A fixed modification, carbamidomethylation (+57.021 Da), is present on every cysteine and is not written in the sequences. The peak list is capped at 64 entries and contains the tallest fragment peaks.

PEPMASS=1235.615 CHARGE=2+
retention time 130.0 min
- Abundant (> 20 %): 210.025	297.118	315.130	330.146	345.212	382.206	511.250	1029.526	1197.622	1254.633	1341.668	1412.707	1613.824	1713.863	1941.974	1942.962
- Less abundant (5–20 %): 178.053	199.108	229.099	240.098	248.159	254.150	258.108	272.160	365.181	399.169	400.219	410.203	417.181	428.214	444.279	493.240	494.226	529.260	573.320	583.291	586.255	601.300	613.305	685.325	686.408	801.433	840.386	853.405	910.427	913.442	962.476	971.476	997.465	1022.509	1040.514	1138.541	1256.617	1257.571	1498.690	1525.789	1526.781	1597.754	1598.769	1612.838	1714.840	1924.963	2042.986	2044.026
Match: EQGITPMTSLASGPAPMDLEVPTK (prob. 99%)
Elemental formula: C106H176N26O37S2 | Theoretical neutral mass: 2469.2131 Da | Matched intensity: 74% | Bond coverage: 18 of 23
Fragment annotation: 248.159: y2, 345.212: y3, 444.279: y4, 573.320: y5, 686.408: y6, 801.433: y7, 1029.526: y9, 1197.622: y11, 1254.633: y12, 1341.668: y13, 1412.707: y14, 1525.789: y15, 1612.838: y16, 1713.863: y17, 1941.974: y19, 971.476: y19²⁺, 2042.986: y20, 258.108: b2, 315.130: b3, 428.214: b4, 529.260: b5, 1924.963: y19-NH3, 962.476: y19-H2O²⁺, 240.098: b2-H2O, 297.118: b3-H2O, 410.203: b4-H2O, 511.250: b5-H2O, 840.386: b8-H2O, 1040.514: b10-H2O, 400.219: a4, 199.108: internal TP, 229.099: internal PM, 254.150: internal GIT-H2O, 272.160: internal GIT, 330.146: internal TPM, 417.181: internal PMTS, 586.255: internal PMDLE, 601.300: internal PMTSLA, 685.325: internal PMDLEV, 1526.781: y15 13C, 1942.962: y19 13C

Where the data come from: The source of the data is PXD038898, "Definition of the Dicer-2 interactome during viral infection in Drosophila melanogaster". Derived from Drosophila melanogaster. Conditions of this sample: material: whole adult flies; extract: anti-GFP immunoprecipitate. Digestion: trypsin. Measurements were performed with Q Exactive as the instrument.